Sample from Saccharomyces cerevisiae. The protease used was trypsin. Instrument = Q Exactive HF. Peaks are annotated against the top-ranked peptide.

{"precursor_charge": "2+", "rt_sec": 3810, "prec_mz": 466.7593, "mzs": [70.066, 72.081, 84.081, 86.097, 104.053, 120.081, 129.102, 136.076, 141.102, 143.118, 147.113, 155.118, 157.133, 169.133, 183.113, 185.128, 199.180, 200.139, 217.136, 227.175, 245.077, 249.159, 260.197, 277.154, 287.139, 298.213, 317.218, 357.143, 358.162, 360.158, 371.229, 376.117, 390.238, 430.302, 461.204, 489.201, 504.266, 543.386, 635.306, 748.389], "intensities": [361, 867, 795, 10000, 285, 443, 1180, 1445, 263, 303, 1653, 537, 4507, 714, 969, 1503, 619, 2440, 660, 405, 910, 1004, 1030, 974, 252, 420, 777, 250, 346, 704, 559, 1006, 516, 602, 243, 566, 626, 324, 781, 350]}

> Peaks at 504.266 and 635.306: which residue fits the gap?
The two peaks differ by 131.040; this matches methionine (M), residue mass 131.040.

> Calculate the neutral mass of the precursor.
The calculation (m/z − 1.00728) × 2 returns 931.504 Da.

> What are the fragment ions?
147.11 y1, 260.20 y2, 504.27 y4, 635.31 y5, 748.39 y6, 185.13 b2, 298.21 b3, 129.10 y1-18, 371.23 y3-18, 157.13 a2, 199.18 int(LL-28), 227.18 int(LL), 245.08 int(DE), 358.16 int(DEL), 360.16 int(LMD), 376.12 int(MDE), 489.20 int(LMDE), 84.08 imm. K-17, 86.10 imm. L/I, 104.05 imm. M

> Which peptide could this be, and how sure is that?
ALLMDELK
Est. probability: 0.98
Also possible: none

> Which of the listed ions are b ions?
b2 and b3.

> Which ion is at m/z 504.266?
m/z 504.266 is due to y4, that is, the last 4 residues (DELK), charge 1+.

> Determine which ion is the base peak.
m/z: 86.097 | Ion: imm. L/I | Description: the immonium ion of leucine or isoleucine